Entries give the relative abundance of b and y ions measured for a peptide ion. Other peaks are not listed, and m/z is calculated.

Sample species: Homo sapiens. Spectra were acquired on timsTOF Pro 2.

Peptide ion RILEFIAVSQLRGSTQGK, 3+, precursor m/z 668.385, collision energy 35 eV
204.134 38 y2
330.197 50 b5^2
332.193 20 y3
383.277 27 b3
422.258 66 b7^2
433.241 23 y4
471.792 35 b8^2
512.319 31 b4
520.273 26 y5
531.289 40 y10^2
577.294 15 y6
579.338 16 b10^2
580.823 30 y11^2
616.341 34 y12^2
659.388 90 b5
672.883 3 y13^2
713.930 20 b12^2
733.395 11 y7
746.418 21 y14^2
772.472 39 b6
785.957 25 b14^2
836.481 38 b15^2
843.509 69 b7
846.479 24 y8
867.481 22 y16^2
900.510 100 b16^2
929.021 59 b17^2
942.577 53 b8
974.538 22 y9
1029.609 22 b9
1061.570 55 y10
1157.668 28 b10
1160.638 23 y11
1231.675 25 y12
1270.752 31 b11

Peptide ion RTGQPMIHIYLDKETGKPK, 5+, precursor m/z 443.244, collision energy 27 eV
372.261 76 y3
394.237 44 y7^2
429.282 8 y4
443.236 83 b4
451.751 100 y8^2
461.240 87 b8^2
508.293 48 y9^2
530.330 69 y5
540.289 78 b5
589.824 85 y10^2
646.366 53 y11^2
659.372 99 y6
771.438 28 y13^2
787.467 64 y7
902.494 35 y8
1015.578 31 y9

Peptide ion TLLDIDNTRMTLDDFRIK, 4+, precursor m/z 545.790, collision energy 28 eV
215.139 11 b2
282.187 13 y4^2
339.700 12 y5^2
397.214 21 y6^2
416.298 9 y3
443.250 7 b4
504.280 12 y8^2
563.366 14 y4
569.800 10 y9^2
587.300 4 b10^2
647.850 17 y10^2
671.361 8 b6
678.393 15 y5
694.366 15 b12^2
698.374 19 y11^2
755.396 24 y12^2
793.420 21 y6
812.909 100 y13^2
869.451 32 y14^2
906.504 11 y7
926.965 39 y15^2
983.507 16 y16^2
1007.552 15 y8
1138.593 4 y9

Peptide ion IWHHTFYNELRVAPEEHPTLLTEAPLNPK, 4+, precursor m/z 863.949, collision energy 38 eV
244.166 50 y2
300.171 50 b2
435.240 60 y8^2
437.230 82 b3
568.345 60 y5
574.288 60 b4
639.382 41 y6
647.374 97 y12^2
675.336 87 b5
768.425 60 y7
780.425 72 y14^2
869.473 100 y8
978.525 36 y18^2
982.557 55 y9
985.468 19 b7
1011.995 66 b16^2
1095.641 93 y10
1196.688 22 y11
1443.222 62 b24^2

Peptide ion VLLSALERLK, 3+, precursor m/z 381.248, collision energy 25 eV
416.298 100 y3
545.341 41 y4
658.425 35 y5
729.462 41 y6
816.494 76 y7
929.578 39 y8

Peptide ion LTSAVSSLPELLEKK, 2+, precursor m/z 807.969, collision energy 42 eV
215.139 34 b2
275.208 28 y2
302.171 68 b3
373.208 40 b4
404.250 64 y3
472.277 37 b5
517.334 69 y4
559.309 31 b6
630.419 28 y5
759.425 15 b8
759.461 28 y6
856.514 100 y7
969.598 42 y8
985.520 31 b10
1056.630 37 y9
1143.662 79 y10
1242.730 29 y11
1313.767 21 y12
1400.800 64 y13
1501.847 14 y14